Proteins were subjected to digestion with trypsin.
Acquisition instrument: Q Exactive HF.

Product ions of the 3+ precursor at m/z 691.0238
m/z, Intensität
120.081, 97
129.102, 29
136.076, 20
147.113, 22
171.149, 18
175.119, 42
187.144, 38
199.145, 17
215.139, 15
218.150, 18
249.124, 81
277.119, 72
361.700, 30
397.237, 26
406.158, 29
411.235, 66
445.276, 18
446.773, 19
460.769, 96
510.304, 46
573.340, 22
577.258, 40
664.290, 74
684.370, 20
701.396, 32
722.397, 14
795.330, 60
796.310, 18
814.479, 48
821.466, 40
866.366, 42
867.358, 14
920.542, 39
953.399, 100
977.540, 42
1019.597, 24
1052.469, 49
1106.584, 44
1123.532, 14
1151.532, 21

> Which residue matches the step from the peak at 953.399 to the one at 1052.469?
Subtraction gives 99.070, which matches the residue mass of valine (V) (99.068).

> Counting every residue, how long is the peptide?
20 residues in total.

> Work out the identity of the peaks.
175.119 [y1], 577.258 [y5], 664.290 [y6], 795.330 [y7], 866.366 [y8], 953.399 [y9], 1052.469 [y10], 1151.532 [y11], 722.397 [b7], 361.700 [b7^2+], 821.466 [b8], 411.235 [b8^2+], 460.769 [b9^2+], 1019.597 [b10], 510.304 [b10^2+], 171.149 [int. VV-CO], 199.145 [int. VV]

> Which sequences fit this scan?
KAQGHSLVVVVSAMSGETDR
Conf.: firm
Probably mixed in: FEEYLQQNIAK (2+), giving 147.113 [y1], 218.150 [y2], 277.119 [b2], 406.158 [b3], 445.276 [y4], 701.396 [y6], 814.479 [y7], 977.540 [y8], 1106.584 [y9]